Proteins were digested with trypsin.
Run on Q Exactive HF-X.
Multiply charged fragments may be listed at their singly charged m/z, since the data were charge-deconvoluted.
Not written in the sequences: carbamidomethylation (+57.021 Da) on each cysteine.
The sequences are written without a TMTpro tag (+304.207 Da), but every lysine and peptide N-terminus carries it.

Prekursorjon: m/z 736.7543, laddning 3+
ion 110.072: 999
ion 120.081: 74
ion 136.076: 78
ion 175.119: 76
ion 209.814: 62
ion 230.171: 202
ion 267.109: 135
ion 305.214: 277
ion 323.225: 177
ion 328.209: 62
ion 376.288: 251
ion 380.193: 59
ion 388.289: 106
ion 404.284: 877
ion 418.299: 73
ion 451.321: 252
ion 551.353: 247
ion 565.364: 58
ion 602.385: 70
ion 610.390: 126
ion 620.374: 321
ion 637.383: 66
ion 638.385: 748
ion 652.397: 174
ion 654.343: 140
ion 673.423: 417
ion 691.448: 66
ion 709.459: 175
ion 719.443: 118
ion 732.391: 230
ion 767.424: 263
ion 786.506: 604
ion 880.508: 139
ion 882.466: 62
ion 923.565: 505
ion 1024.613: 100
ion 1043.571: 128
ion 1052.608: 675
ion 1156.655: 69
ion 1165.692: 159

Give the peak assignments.
y1 (451.321) | y2 (565.364) | y3 (652.397) | y4 (767.424) | y5 (880.508) | y6 (1043.571) | y7 (1156.655) | b1 (404.284) | b3 (602.385) | b4 (673.423) | b5 (786.506) | b6 (923.565) | b7 (1052.608) | b8 (1165.692) | a1 (376.288) | a7 (1024.613) | internal HQ[+0.9840] (267.109) | internal IHQ[+0.9840] (380.193) | imm(H) (110.072) | imm(Y) (136.076) | tag ion (305.214)

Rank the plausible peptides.
VPTAIHQ[+0.9840]LYLDSNK
Conf.: high, 99%

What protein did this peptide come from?
Prolargin (PRELP, P51888), residues 240 to 253.

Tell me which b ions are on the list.
b1, b3, b4, b5, b6, b7 and b8.

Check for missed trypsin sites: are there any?
Missed sites: 0.